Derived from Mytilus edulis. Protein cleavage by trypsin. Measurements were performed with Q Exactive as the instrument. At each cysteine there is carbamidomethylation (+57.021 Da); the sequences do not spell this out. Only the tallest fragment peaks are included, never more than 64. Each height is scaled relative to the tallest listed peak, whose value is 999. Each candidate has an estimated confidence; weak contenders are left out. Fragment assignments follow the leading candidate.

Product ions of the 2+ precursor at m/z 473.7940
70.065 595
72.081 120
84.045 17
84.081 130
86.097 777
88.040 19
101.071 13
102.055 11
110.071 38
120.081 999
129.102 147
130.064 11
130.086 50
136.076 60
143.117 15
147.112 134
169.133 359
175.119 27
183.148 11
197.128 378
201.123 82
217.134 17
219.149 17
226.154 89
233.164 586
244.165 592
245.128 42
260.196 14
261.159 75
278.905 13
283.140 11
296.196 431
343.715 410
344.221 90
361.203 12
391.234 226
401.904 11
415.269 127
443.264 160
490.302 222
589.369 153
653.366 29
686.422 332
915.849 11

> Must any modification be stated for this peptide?
No.

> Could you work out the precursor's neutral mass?
By the relation M = (m/z − 1.00728) × 2, M is 945.573 Da.

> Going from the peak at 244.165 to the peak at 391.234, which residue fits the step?
Subtraction gives 147.069, which matches the residue mass of phenylalanine (F) (147.068).

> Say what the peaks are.
70.07  Imm-P
72.08  Imm-V
84.08  Imm-K-NH3
86.10  Imm-L/I
120.08  Imm-F
129.10  y1-H2O
130.09  y1-NH3
147.11  y1
169.13  internal PV-CO
197.13  internal PV
217.13  internal FP-CO
226.15  y2-H2O
233.16  a2
244.17  y2
245.13  internal FP
261.16  b2
296.20  internal PVV
343.72  y6(2+)
391.23  y3
443.26  internal FPVV
490.30  y4
589.37  y5
686.42  y6

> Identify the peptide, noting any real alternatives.
LFPVVFPK [confident]

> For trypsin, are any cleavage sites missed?
None were missed.

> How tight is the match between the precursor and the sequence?
The deviation from the calculated m/z of 473.7917 is +4.9 ppm.

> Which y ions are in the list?
y1, y2, y3, y4, y5 and y6.

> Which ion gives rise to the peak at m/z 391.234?
m/z: 391.234 | Ion: y3 | Description: the last 3 residues (FPK), charge 1+